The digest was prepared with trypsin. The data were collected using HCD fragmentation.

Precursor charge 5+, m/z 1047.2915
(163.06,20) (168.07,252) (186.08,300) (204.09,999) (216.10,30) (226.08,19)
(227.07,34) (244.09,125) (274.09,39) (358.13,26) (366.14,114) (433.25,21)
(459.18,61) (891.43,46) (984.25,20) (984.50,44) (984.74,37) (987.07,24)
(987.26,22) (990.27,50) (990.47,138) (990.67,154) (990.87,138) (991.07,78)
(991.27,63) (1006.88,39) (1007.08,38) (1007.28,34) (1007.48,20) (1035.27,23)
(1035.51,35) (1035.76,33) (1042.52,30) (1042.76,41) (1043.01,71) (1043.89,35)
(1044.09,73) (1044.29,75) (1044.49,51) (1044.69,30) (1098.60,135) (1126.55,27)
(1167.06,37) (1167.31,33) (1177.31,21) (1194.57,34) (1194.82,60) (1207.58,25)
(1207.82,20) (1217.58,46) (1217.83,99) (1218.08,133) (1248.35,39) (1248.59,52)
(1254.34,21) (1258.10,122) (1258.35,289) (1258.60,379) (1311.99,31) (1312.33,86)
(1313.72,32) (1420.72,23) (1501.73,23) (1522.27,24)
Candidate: no peptide assigned